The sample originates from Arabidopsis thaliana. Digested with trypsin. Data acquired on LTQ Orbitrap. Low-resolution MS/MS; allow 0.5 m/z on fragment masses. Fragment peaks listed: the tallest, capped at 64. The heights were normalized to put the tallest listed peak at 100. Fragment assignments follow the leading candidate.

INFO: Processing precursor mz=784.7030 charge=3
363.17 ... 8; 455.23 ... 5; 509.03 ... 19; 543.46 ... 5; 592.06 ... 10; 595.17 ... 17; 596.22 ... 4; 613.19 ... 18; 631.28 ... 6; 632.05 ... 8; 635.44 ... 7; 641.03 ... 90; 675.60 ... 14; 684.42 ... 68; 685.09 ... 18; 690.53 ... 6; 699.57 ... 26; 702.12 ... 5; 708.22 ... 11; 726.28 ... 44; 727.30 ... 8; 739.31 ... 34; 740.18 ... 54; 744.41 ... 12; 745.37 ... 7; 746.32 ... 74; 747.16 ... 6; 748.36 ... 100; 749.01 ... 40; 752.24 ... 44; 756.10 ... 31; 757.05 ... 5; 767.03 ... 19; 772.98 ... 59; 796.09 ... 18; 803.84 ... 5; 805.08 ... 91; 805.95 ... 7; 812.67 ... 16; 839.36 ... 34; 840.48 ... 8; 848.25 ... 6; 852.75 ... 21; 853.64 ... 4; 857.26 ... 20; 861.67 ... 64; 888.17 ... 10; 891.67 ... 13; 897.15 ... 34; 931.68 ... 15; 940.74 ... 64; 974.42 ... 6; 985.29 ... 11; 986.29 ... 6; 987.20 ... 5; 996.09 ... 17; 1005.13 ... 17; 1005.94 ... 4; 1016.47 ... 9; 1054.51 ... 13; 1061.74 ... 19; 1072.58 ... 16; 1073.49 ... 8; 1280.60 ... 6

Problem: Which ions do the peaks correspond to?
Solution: {"y3": 363.17, "b4-H2O": 455.23, "y9^2+": 509.03, "y10-H3PO4^2+": 543.46, "y11-H3PO4^2+ or y10^2+": 592.06, "b6-H2O": 613.19, "b6": 631.28, "y12-H3PO4^2+": 635.44, "y11^2+": 641.03, "y12^2+": 684.42, "y6": 690.53, "y13-H3PO4^2+": 699.57, "y19^3+ or b13-H2O^2+": 708.22, "b14-H3PO4^2+ or b7-H2O": 726.28, "b7": 744.41, "b7 isotope": 745.37, "y13^2+": 748.36, "precursor-H3PO4^3+": 752.24, "y14-H3PO4^2+": 756.10, "y14-H2O^2+": 796.09, "y14^2+": 805.08, "y15-H3PO4^2+": 812.67, "y16-H3PO4^2+": 848.25, "y15^2+": 861.67, "y17-H3PO4^2+": 891.67, "y16^2+ or b17-H3PO4^2+": 897.15, "y17-H2O^2+": 931.68, "y17^2+": 940.74, "y18^2+": 1005.13, "y9": 1016.47, "b20-H3PO4^2+ or b10-H2O": 1054.51, "y19^2+": 1061.74, "b10": 1072.58, "b10 isotope": 1073.49, "y11": 1280.60}

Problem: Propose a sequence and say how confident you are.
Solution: ETLESALLKSPS[+79.9663]PDNNNVSEK
Certainty: 0.90
Other candidates: -

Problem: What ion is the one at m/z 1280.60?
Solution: m/z 1280.60 is labelled y11, which refers to the last 11 residues (PSPDNNNVSEK), charge 1+.